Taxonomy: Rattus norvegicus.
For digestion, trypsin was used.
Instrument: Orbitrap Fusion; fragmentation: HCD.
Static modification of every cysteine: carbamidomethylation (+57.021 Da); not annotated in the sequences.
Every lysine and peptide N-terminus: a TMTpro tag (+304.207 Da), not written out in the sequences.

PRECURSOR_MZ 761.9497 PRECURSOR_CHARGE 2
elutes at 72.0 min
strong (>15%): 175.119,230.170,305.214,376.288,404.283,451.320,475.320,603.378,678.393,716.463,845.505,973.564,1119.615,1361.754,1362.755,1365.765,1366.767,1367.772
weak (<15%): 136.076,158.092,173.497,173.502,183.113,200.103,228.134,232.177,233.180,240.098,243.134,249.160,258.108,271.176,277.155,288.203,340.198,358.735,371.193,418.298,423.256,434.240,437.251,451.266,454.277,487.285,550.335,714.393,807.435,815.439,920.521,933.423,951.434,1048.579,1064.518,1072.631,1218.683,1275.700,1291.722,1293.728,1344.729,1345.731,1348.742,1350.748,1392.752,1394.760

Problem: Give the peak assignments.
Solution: 175.12 is y1+, 1119.62 is y9+, 404.28 is b1+, 305.21 is intact tag, 678.39 is y5+, 376.29 is a1+, 603.38 is b3+, 475.32 is b2+, 845.51 is b5+, 716.46 is b4+, 973.56 is b6+, 136.08 is immonium Y, 1048.58 is y8+, 271.18 is y2-NH3+, 451.27 is y3+, 807.44 is y6+, 1072.63 is b7+, 550.34 is y4+, 371.19 is internal QLE, 288.20 is y2+, 434.24 is y3-NH3+, 920.52 is y7+, 158.09 is y1-NH3+

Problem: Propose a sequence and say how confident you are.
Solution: VAQLEQVYIR
ID confidence: 99%
Also possible: -